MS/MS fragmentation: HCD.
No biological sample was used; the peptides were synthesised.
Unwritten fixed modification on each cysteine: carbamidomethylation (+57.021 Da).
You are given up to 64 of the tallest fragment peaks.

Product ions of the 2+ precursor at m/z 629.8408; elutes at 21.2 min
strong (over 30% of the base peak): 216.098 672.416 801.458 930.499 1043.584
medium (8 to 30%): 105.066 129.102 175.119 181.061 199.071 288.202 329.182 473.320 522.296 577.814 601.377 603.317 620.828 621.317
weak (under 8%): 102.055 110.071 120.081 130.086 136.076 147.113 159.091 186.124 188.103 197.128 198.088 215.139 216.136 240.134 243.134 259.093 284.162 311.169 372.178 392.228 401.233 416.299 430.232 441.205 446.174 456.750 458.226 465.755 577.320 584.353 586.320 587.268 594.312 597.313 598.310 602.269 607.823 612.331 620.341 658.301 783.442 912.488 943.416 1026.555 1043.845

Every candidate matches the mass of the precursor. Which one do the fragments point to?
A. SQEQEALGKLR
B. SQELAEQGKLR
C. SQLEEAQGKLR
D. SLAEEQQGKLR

C; SQLEEAQGKLR. How many b and y ions does each candidate match? 8 for A, 13 for B, 18 for C and 7 for D.

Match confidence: firm
Matched peaks: 175.119 (y1), 288.202 (y2), 416.299 (y3), 473.320 (y4), 601.377 (y5), 672.416 (y6), 801.458 (y7), 401.233 (y7++), 930.499 (y8), 465.755 (y8++), 1043.584 (y9), 522.296 (y9++), 586.320 (y10++), 216.098 (b2), 329.182 (b3), 458.226 (b4), 587.268 (b5), 658.301 (b6), 584.353 (y5-NH3), 783.442 (y7-H2O), 392.228 (y7-H2O++), 912.488 (y8-H2O), 456.750 (y8-H2O++), 1026.555 (y9-NH3), 577.320 (y10-H2O++), 577.814 (y10-NH3++), 198.088 (b2-H2O), 199.071 (b2-NH3), 311.169 (b3-H2O), 188.103 (a2), 430.232 (a4), 186.124 (int(GK)), 215.139 (int(LE-CO)), 243.134 (int(LE)), 259.093 (int(EE)), 372.178 (int(LEE)), 102.055 (immonium E)